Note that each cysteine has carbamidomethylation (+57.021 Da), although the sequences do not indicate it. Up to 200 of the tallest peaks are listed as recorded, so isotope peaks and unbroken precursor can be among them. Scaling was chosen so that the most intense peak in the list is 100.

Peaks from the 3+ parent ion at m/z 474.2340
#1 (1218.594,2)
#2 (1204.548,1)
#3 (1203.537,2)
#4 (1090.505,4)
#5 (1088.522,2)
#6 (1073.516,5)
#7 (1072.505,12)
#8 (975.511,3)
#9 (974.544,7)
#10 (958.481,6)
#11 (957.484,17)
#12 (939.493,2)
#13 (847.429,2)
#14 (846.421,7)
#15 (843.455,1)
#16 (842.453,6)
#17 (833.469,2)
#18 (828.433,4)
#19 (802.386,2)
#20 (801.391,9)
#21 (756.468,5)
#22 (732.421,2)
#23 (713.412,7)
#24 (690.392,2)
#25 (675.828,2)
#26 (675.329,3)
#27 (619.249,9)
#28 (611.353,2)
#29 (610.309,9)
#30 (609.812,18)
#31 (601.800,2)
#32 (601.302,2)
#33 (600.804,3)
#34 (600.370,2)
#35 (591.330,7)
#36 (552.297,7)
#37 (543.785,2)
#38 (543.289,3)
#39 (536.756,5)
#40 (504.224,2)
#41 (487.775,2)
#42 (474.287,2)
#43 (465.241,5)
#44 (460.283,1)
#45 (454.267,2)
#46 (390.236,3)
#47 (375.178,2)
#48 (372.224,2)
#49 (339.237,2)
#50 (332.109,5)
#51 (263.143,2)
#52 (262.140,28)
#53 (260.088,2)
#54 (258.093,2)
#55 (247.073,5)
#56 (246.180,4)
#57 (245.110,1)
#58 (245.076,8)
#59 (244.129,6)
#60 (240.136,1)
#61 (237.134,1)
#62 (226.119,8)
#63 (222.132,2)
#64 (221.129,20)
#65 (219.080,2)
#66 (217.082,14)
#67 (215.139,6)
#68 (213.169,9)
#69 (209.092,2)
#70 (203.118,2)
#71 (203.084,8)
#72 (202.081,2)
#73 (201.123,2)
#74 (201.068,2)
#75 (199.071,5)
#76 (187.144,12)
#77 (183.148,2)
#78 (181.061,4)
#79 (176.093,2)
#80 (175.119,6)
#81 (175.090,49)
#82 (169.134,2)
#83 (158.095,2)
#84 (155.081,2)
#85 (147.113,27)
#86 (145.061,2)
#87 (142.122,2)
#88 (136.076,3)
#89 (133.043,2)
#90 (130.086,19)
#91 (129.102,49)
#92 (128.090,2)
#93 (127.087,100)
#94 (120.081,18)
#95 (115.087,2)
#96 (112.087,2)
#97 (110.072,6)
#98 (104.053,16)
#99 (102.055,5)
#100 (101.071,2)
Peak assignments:
102.055: E immonium
104.053: M immonium
112.087: R-NH3 immonium
129.102: y1-H2O
130.086: y1-NH3
147.113: y1
175.090: a2
176.093: a2 isotope
203.084: b2
244.129: y2-H2O
245.110: y2-NH3
262.140: y2
263.143: y2 isotope
332.109: int(DES)
339.237: int(PIK)
372.224: y3-H2O
375.178: int(SMR)
390.236: y3
454.267: int(PIKD)
487.775: y8++
504.224: int(ESMR)
543.289: y9-H2O++
552.297: y9++
600.370: y5
600.804: y10-H2O++
601.302: y10-H2O++ isotope
601.800: y10-H2O++ 2nd isotope
609.812: y10++
610.309: y10++ isotope
675.329: y11++
675.828: y11++ isotope
756.468: y6
974.544: y8
Best candidate: AMDESMRPIKDK (99%)
Modified residues: none; Monoisotopic mass: 1419.6850 Da; Precursor mass error: -3.4 ppm; Intensity explained: 43%; Cleavages seen: 9 of 11; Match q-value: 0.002; Neutral mass: 1419.680 Da; Termini: one end was not made by the enzyme; Stretches of unproven order: S5-M6, P8-I9

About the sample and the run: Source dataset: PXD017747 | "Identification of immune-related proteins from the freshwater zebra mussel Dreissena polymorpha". The sample analysed here came from Dreissena polymorpha. The protease used was trypsin. Spectrometer: Q Exactive HF.